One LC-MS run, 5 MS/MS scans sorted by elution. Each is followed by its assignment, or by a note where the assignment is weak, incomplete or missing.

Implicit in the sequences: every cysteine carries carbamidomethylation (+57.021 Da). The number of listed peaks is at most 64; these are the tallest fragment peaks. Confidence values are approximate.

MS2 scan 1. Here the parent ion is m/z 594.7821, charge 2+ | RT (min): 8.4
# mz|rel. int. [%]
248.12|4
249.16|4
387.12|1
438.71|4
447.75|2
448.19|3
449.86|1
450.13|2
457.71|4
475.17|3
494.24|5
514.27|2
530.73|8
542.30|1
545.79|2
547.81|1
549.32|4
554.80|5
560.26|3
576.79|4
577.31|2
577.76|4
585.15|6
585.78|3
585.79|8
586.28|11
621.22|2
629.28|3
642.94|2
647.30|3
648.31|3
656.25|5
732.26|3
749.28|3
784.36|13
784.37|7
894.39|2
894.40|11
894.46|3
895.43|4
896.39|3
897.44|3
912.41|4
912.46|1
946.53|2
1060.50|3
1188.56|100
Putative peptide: YIQHTY[+79.9663]RK
Certainty: 55%
Next best: YIQHT[+79.9663]YRK 35%
From protein: Rho GDP-dissociation inhibitor 1 (ARHGDIA, P52565)
Peaks accounted for under the best match: a2 (249.16); y6-NH3++ (448.19); p-H3PO4++ (545.79); p-H2O++ (585.78); y4-H2O (629.28); y4 (647.30); y5 (784.36); y6-H2O (894.40); y6 (912.41); p (1188.56)

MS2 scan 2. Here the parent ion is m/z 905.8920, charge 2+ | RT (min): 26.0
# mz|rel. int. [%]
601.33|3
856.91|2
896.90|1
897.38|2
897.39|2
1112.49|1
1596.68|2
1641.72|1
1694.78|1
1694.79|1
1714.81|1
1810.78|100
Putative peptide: VDNLTY[+79.9663]RTS[+79.9663]PDTLR
Certainty: 30%
Next best: VDNLT[+79.9663]YRTS[+79.9663]PDTLR 10%; VDNLTYRT[+79.9663]S[+79.9663]PDTLR 5%
Peaks accounted for under the best match: y5 (601.33); p-H3PO4++ (856.91); p-H2O++ (896.90); p-NH3++ (897.38); p-H2O++ isotope (897.39); b9-H3PO4 (1112.49); y12 (1596.68); p (1810.78)

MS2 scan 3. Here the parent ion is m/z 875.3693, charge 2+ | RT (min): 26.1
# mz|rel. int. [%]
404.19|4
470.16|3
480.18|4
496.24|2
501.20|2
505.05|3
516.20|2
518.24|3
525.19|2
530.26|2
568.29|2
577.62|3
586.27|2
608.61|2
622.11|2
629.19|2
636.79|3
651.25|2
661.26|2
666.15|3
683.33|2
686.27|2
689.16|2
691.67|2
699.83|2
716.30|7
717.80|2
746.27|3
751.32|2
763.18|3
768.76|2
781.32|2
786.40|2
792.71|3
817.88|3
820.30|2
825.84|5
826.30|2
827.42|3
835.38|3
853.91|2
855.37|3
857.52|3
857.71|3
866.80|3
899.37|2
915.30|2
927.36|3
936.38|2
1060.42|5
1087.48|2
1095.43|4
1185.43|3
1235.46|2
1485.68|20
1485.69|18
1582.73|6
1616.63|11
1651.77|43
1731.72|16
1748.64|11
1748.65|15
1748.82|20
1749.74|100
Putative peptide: S[+79.9663]PSKPLPEVTDEY[+79.9663]K
Certainty: 70%
Next best: S[+79.9663]PSKPLPEVT[+79.9663]DEYK 20%
From protein: Lupus La protein (SSB, P05455)
Peaks accounted for under the best match: b4 (480.18); y11++ (699.83); y8 (1060.42); y12 (1485.69); y13 (1582.73); p (1749.74)

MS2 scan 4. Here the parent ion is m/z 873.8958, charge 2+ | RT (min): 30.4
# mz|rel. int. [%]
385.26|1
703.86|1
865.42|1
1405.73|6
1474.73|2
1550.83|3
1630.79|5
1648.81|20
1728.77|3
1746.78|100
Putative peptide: SSS[+79.9663]PVTELASRS[+79.9663]PIR
Certainty: 35%
Next best: SSS[+79.9663]PVTELAS[+79.9663]RSPIR 10%
Peaks accounted for under the best match: y3 (385.26); y12 (1405.73); y13-H3PO4 (1474.73); p (1746.78)

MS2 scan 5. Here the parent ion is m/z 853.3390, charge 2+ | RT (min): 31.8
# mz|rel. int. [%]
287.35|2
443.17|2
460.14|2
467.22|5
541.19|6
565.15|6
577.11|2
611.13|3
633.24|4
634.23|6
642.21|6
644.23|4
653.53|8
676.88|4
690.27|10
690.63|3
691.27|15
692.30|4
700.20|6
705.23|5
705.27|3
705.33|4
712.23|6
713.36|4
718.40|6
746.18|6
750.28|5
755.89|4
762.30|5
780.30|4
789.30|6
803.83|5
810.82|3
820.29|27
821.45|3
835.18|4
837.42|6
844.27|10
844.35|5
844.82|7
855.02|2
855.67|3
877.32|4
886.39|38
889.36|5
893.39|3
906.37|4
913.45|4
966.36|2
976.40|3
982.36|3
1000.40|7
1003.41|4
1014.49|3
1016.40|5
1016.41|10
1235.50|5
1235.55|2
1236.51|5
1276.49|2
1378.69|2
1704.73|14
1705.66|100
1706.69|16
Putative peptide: GAVY[+79.9663]SFDPVGSY[+79.9663]QR
Certainty: 70%
Next best: GAVY[+79.9663]SFDPVGS[+79.9663]YQR 15%
From protein: Proteasome subunit beta type-1 (PSMB1, P20618)
Peaks accounted for under the best match: y4 (633.24); y5 (690.27); b6 (705.27); y12-H2O++ (780.30); y12++ (789.30); b7 (820.29); p-NH3++ (844.82); y7 (886.39); b9 (1016.41); y10 (1235.50); y10 isotope (1236.51); p (1705.66)

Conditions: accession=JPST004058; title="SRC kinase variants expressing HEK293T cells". The analysed material came from Homo sapiens. Sample details: strain: HEK293T; material: cell lysate; extract: TiO2 phosphopeptide enrichment. Cleaved with trypsin.